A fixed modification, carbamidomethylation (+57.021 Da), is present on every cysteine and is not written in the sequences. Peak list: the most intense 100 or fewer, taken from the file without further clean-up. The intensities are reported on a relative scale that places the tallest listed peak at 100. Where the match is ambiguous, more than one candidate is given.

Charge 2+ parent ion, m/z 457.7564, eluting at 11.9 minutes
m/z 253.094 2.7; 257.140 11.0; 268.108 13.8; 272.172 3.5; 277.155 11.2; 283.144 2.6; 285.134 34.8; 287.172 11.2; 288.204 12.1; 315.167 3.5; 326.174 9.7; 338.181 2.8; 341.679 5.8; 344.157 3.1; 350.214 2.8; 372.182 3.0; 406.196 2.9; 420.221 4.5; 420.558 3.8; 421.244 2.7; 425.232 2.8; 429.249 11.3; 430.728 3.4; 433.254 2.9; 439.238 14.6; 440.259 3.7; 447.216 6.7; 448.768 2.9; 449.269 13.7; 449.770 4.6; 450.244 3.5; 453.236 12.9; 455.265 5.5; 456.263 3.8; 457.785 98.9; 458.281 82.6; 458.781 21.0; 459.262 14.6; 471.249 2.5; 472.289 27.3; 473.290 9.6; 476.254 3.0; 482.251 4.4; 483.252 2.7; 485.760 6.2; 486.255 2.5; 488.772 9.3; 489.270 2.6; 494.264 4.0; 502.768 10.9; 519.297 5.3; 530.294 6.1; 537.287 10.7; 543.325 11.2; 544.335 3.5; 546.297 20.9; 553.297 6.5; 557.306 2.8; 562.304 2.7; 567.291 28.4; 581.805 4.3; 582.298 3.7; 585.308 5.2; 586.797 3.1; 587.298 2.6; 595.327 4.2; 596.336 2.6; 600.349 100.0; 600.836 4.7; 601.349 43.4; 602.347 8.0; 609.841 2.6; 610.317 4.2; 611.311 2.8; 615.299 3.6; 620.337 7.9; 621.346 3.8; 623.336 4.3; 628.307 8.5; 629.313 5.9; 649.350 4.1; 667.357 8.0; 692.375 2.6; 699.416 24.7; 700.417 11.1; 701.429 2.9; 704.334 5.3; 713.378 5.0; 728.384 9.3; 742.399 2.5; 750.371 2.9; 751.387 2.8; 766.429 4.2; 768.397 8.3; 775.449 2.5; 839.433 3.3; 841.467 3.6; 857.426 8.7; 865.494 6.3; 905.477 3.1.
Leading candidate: SGAVGAPTVR, very likely
Modified residues: none; Formula: C38H67N13O13; Monoisotopic mass: 913.4981 Da; Precursor mass error: +0.1 ppm; Matched intensity: 25%; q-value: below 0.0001; Source protein: PmbA/tldD protein (MXAN_2518, Q1D9D6); Organism: Myxococcus xanthus; Residues whose order the peaks leave open: S1-A3, P7-R10
Assigned peaks:
- 600.349: y(6)+
- 601.349: y(6)+ 13C
- 472.289: y(4)+
- 699.416: y(7)+
- 543.325: y(5)+
- 287.172: a(4)+
- 700.417: y(7)+ 13C
- 473.290: y(4)+ 13C
- 455.265: y(4)-NH3+
- 315.167: b(4)+
- 350.214: y(7)++

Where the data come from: The sample was prepared from Myxococcus xanthus DK 1622. Experimental condition: strain: DK1622 background; material: cells. Cleaved with trypsin. Instrument: Orbitrap Exploris 480; fragmentation: HCD.